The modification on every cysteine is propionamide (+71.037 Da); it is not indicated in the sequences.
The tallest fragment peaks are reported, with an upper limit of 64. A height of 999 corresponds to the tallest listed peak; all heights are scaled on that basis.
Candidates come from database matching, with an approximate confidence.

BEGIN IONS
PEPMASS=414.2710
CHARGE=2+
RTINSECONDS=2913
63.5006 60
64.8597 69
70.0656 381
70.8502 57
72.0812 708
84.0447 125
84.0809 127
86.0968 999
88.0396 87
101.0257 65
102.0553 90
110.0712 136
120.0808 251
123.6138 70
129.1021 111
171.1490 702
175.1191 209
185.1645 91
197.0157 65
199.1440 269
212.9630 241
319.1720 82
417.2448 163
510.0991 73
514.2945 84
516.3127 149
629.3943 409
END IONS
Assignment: VVLVLER
Match confidence: almost certain
Elemental formula: C38H70N10O10
Precursor error: -0.2 ppm
Intensity explained: 65%
Backbone bonds with an ion: 4 of 6
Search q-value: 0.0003
Protein's organism: Bos taurus
Observed mass: 826.527 Da
Order taken from the database: L5-E6
Assigned peaks: [(72.0812, "imm V"), (84.0447, "imm E-H2O"), (86.0968, "imm L/I"), (102.0553, "imm E"), (171.1490, "a(2)"), (175.1191, "y(1)"), (199.1440, "b(2)"), (417.2448, "y(3)"), (516.3127, "y(4)"), (629.3943, "y(5)")]

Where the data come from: Origin (species): Bos taurus. The sample: strain: German Holstein; material: kidney cortex and medulla; medium: total mixed ration, 15% crude protein. Protein digestion was performed with trypsin. The mass spectrometer was Q Exactive HF.